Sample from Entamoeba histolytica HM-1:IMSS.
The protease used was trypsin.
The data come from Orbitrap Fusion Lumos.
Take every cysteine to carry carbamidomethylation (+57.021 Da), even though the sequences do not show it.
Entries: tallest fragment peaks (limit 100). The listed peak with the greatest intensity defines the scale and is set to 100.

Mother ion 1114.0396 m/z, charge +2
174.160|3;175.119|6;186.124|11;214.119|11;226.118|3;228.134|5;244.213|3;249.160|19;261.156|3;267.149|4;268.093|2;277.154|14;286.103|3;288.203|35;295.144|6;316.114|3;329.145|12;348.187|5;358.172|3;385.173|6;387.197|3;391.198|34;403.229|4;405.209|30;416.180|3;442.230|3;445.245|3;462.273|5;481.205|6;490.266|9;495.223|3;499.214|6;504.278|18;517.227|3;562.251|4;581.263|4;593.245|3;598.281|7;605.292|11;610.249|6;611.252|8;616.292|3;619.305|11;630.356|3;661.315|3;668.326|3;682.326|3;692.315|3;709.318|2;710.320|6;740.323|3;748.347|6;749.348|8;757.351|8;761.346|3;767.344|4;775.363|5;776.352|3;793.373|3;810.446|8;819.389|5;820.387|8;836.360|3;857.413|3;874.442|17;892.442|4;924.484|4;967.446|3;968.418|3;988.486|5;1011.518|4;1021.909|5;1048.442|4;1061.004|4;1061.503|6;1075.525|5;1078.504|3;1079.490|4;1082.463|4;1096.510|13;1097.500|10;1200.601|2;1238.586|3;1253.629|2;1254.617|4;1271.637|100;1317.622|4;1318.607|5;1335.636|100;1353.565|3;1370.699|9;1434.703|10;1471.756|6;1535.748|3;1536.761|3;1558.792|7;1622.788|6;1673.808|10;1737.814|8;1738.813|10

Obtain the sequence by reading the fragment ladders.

Precursor neutral mass is 2226.065 Da (m/z 1114.0396, charge state 2+).

y series, reading in from the C-terminus, initial value water plus a proton (19.018):
y1 175.119: +156.101 = R
y2 288.203: +113.084 = L/I
y3 403.229: +115.026 = D
y5 630.356: +227.127 = a gap (could be A + R, or L/I + N, or Q + V, in either order)
y7 874.442: +244.086 = a gap (could be D + E, or M(+15.99) + P, in either order)
y8 988.486: +114.044 = N
y9 1075.525: +87.039 = S
y10 1238.586: +163.061 = Y
y11 1335.636: +97.050 = P
y12 1434.703: +99.067 = V
y13 1535.748: +101.045 = T
y14 1622.788: +87.040 = S
y15 1737.814: +115.026 = D
From the last y ion up to MH+: 489.26 = an unread stretch

The b-ion series, read from the N-terminus, with a start of 1.007 (one proton):
b2 277.154: +276.147 = a gap (could be L/I + Y, in either order)
b3 391.198: +114.044 = N
b4 490.266: +99.068 = V
b5 605.292: +115.026 = D
b7 793.373: +188.081 = a gap (could be G + M, or S + T, in either order)
b8 892.442: +99.069 = V

Result: [gap 276.147]NVDSTVPYSN[gap 244.086][gap 227.127]DLR, incomplete where a mass is shown. Mass does not tell L from I, so L stands for either.

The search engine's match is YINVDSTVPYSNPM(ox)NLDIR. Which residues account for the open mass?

Gap 276.147 -> YI (276.147)
Gap 244.086 -> PM(ox) (244.088)
Gap 227.127 -> NL (227.127)
The peptide's calculated mass is 2226.063 Da.

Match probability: 0.99
Matched peaks: 1271.637 is y11-CH4SO+; 1335.636 is y11+; 288.203 is y2+; 391.198 is b3+; 249.160 is a2+; 874.442 is y7+; 277.154 is b2+; 329.145 is int. NVD; 605.292 is b5+; 1673.808 is y15-CH4SO+; 1738.813 is y15+ iso1; 1434.703 is y12+; 1370.699 is y12-CH4SO+; 490.266 is b4+; 810.446 is y7-CH4SO+; 1737.814 is y15+; 1558.792 is y14-CH4SO+; 175.119 is y1+; 1622.788 is y14+; 1471.756 is y13-CH4SO+; 775.363 is b7-H2O+; 1075.525 is y9+; 1318.607 is y11-NH3+; 462.273 is a4+; 988.486 is y8+; 1317.622 is y11-H2O+; 924.484 is y8-CH4SO+; 1011.518 is y9-CH4SO+; 892.442 is b8+; 403.229 is y3+; 776.352 is b7-NH3+; 1238.586 is y10+; 1536.761 is y13+ iso1; 630.356 is y5+; 857.413 is y7-NH3+; 1535.748 is y13+; 416.180 is int. NVDS; 442.230 is int. INVD; 967.446 is y17-NH3++; 668.326 is y11++; 793.373 is b7+